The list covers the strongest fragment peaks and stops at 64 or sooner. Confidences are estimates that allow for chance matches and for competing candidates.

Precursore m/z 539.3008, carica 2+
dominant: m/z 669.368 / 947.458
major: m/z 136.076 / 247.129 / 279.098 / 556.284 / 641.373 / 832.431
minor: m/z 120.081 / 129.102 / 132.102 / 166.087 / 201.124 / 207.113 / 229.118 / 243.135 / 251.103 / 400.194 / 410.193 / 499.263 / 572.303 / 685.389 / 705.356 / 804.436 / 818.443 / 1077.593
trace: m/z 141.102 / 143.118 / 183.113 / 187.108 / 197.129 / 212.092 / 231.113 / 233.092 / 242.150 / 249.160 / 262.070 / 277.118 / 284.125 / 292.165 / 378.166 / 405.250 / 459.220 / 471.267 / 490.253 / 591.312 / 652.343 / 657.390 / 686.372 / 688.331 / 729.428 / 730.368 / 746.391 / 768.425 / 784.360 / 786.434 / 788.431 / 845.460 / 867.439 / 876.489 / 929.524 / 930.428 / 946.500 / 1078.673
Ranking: {"KYIGENLQL": 0.90}
Chemical formula: C49H80N12O15 | Cleavages seen: 6 of 8 | Taxon: Homo sapiens | Order not fixed by the main ion series: K1-Y2, G4-E5
What each peak is:
| m/z | ion |
|---|---|
| 132.102 | y1 |
| 136.076 | immonium Y |
| 242.150 | y2-H2O |
| 243.135 | y2-NH3 |
| 292.165 | b2 |
| 405.250 | b3 |
| 591.312 | b5 |
| 688.331 | b6-NH3 |
| 705.356 | b6 |
| 768.425 | y7-H2O |
| 786.434 | y7 |
| 818.443 | b7 |
| 946.500 | b8 |
| 1077.593 | precursor |

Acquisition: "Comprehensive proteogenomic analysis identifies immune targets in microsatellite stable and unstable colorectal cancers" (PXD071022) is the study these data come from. This sample is of Homo sapiens origin. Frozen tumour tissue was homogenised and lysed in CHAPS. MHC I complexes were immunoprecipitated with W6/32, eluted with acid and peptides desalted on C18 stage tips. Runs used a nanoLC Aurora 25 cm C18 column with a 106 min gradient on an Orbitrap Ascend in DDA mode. The sample: material: primary tumor tissue (large intestine); clinical group: colorectal adenocarcinoma; extract: HLA class I peptides (W6/32 immunoprecipitation). Digestion: none; peptides measured without protease treatment. Mass spectrometer used: Orbitrap Ascend.